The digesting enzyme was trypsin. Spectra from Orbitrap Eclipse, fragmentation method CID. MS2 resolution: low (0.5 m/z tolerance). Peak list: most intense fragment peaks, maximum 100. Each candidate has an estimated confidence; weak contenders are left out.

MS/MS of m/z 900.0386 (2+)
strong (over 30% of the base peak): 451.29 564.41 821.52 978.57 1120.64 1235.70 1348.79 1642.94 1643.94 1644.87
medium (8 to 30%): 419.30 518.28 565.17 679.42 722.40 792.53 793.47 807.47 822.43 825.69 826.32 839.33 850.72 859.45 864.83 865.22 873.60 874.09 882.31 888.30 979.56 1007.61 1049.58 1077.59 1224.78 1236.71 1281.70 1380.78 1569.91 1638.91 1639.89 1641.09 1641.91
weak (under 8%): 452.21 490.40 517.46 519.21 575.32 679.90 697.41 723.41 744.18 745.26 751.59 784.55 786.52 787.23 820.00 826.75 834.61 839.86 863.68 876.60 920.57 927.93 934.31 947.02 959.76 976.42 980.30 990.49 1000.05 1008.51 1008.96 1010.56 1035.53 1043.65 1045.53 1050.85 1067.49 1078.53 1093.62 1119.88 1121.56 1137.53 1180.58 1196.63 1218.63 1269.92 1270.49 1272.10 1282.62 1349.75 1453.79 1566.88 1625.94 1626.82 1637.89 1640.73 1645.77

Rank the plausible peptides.
[+304.2071]-NVGFVWLDIK[+304.2071], secure

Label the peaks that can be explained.
419.30 b1 | 451.29 y1 | 452.21 y1 13C | 490.40 a2 | 518.28 b2 | 519.21 b2 13C | 564.41 y2 | 575.32 b3 | 679.42 y3 | 722.40 b4 | 723.41 b4 13C | 792.53 y4 | 793.47 y4 13C | 821.52 b5 | 822.43 b5 13C | 978.57 y5 | 979.56 y5 13C | 990.49 b6-NH3 | 1007.61 b6 | 1008.51 b6 13C | 1077.59 y6 | 1078.53 y6 13C | 1120.64 b7 | 1121.56 b7 13C | 1218.63 b8-NH3 | 1224.78 y7 | 1235.70 b8 | 1236.71 b8 13C | 1281.70 y8 | 1282.62 y8 13C | 1348.79 b9 | 1349.75 b9 13C | 1380.78 y9

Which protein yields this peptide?
Phospholipase D (PLD) (Choline phosphatase) (KY5_6598c, A0A291QJD9), residues 123 to 132.

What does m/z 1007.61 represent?
The peak at m/z 1007.61 is b6: the first 6 residues (NVGFVW), charge 1+.

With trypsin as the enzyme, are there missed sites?
None were missed.

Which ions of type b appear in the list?
b1, b2, b3, b4, b5, b6, b7, b8 and b9.